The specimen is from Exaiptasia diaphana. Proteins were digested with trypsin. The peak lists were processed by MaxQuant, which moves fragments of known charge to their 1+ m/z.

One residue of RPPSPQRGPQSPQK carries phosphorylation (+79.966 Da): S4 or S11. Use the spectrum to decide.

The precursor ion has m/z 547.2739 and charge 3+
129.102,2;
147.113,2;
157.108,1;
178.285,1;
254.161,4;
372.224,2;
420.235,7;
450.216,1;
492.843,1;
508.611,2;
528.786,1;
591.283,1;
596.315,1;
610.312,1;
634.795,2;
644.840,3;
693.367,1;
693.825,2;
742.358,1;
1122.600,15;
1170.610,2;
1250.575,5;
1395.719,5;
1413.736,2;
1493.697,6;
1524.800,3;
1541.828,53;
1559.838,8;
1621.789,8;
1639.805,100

The position is S4, as in RPPS(+79.97)PQRGPQSPQK. For b7^2 at 450.216, b10^2 at 591.283 and y10 at 1122.600, S4 gives a match and placement on S11 gives none.

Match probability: 99%
Matched peaks: 147.113: y1, 372.224: y3, 1122.600: y10, 693.825: y12^2, 742.358: y13^2, 254.161: b2, 450.216: b7^2, 591.283: b10^2, 634.795: b11^2, 1493.697: b13, 129.102: y1-H2O, 596.315: y11-H3PO4^2, 644.840: y12-H3PO4^2, 693.367: y13-H3PO4^2, 420.235: b4-H3PO4, 1170.610: b11-H3PO4, 1250.575: b11-H2O, 1395.719: b13-H3PO4, 1639.805: prec